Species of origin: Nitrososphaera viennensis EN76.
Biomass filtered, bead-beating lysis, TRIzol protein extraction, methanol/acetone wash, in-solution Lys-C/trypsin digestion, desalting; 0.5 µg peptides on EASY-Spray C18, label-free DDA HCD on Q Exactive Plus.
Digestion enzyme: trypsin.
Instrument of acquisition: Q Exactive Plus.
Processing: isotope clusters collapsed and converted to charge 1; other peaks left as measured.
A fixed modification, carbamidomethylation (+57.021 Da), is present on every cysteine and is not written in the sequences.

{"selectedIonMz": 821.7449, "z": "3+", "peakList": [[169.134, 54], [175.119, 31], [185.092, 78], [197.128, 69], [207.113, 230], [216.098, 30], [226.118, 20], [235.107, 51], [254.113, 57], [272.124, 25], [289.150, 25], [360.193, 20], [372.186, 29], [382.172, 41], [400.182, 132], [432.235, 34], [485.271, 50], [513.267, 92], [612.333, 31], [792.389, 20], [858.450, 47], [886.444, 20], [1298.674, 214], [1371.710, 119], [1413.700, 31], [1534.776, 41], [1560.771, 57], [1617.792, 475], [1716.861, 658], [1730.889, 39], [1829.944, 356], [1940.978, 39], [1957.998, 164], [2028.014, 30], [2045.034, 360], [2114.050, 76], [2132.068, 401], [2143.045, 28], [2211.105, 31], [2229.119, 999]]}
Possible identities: {"AYPSSQIVGFDFHRPSIEWAR": "near certain"}
Chemical formula: C114H163N31O31; Calculated monoisotopic mass: 2462.2131 Da; Cleavages seen: 13 of 20; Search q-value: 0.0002; From protein: Methyltransferase type 12 (NVIE_007040, A0A060HHA2); Precursor neutral mass: 2462.213 Da; Order taken from the database: A1-Y2, F12-R14, P15-E18, W19-A20
Matched peaks: [(2229.12, "y19"), (1716.86, "y14"), (1617.79, "y13"), (2132.07, "y18"), (2045.03, "y17"), (1829.94, "y15"), (207.11, "a2"), (1298.67, "y10"), (1958.00, "y16"), (400.18, "internal PSSQ"), (513.27, "internal PSSQI"), (185.09, "internal PS"), (2114.05, "y18-H2O"), (254.11, "internal PSS-H2O"), (1560.77, "y12"), (235.11, "b2"), (858.45, "y7"), (1940.98, "y16-NH3"), (432.24, "y3"), (2211.11, "y19-H2O"), (175.12, "y1"), (612.33, "internal PSSQIV"), (1413.70, "y11"), (216.10, "internal SQ"), (2028.01, "y17-NH3"), (272.12, "internal PSS")]